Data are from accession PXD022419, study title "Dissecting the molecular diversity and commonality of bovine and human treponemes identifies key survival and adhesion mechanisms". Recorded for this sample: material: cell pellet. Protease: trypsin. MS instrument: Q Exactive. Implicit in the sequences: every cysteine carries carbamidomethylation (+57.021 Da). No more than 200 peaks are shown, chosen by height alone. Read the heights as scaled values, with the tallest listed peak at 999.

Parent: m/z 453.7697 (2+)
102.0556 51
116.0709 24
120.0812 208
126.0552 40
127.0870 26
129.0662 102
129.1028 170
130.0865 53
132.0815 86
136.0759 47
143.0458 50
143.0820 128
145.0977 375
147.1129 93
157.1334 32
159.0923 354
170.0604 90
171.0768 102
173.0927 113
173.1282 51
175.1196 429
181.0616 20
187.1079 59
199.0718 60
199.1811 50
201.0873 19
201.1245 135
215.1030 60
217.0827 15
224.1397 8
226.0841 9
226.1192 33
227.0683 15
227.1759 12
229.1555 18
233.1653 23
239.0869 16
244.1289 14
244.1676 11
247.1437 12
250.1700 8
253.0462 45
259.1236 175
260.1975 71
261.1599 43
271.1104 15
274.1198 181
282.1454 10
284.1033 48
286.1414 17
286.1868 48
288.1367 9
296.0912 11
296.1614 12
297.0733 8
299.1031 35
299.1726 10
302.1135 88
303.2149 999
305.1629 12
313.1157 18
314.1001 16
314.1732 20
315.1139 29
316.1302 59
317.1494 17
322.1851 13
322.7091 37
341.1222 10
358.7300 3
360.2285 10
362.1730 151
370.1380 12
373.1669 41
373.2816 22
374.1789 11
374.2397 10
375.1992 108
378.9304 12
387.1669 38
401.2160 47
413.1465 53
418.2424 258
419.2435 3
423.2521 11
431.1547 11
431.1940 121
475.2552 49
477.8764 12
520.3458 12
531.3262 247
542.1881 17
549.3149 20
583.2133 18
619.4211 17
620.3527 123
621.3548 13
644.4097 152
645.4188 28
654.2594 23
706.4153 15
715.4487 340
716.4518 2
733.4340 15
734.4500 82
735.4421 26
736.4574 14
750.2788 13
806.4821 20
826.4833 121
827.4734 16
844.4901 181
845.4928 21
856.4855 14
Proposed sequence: TADVFLLK
Certainty: probable, 90%
Competing matches: none found
Molecular formula: C43H71N9O12; Calculated monoisotopic mass: 905.5222 Da; Precursor error: +2.9 ppm; Intensity explained: 16%; Bonds covered: 6 of 7; Order taken from the database: T1-A2
Assigned peaks: 147.1129 y1; 260.1975 y2; 373.2816 y3; 520.3458 y4; 619.4211 y5; 734.4500 y6; 173.0927 b2; 129.1028 y1-H2O; 130.0865 y1-NH3; 145.0977 a2; 120.0812 imm. F
Probably co-isolated: NTDWEALIDKR (3+), giving 175.1196 y1; 303.2149 y2; 418.2424 y3; 531.3262 y4; 644.4097 y5; 715.4487 y6; 844.4901 y7